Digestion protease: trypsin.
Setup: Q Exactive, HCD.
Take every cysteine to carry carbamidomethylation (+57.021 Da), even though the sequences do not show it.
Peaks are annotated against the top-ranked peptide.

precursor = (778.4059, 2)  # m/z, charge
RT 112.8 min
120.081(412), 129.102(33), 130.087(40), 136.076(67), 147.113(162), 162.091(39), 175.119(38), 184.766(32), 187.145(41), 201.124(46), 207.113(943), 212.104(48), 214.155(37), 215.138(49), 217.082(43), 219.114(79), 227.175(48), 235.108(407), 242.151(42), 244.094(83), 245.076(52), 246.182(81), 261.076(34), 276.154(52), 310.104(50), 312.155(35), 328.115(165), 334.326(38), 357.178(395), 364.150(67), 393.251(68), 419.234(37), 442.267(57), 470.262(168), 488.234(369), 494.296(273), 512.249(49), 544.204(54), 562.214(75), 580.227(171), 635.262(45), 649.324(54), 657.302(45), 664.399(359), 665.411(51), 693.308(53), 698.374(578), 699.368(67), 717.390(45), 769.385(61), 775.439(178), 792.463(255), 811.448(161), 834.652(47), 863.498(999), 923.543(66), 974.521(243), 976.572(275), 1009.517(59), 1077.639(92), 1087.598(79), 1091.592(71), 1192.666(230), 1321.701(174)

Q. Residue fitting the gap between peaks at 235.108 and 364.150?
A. Observed difference: 129.042. Matching residue: glutamate (E). Residue mass: 129.043.

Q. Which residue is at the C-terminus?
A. Lysine, written K.

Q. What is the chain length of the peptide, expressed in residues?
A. 14 residues long.

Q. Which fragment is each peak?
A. y1 = 147.113, y2 = 246.182, y3 = 393.251, y4 = 494.296, y6 = 664.399, y7 = 792.463, y8 = 863.498, y9 = 976.572, y10 = 1077.639, y11 = 1192.666, y12 = 1321.701, b2 = 235.108, b3 = 364.150, b5 = 580.227, b6 = 693.308, y1-H2O = 129.102, y1-NH3 = 130.087, y7-NH3 = 775.439, b5-H2O = 562.214, a2 = 207.113, internal TI-CO = 187.145, internal TI = 215.138, internal DT = 217.082, internal ED = 245.076, F immonium = 120.081

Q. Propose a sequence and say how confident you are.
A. SFEDTIAQGITFVK
P(correct): 0.99
Likely also present: LDQLIYIPLPDEK [z=2] - y2 = 276.154, b3 = 357.178, b4 = 470.262, y4 = 488.234, y6 = 698.374, y8 = 974.521, y9 = 1087.598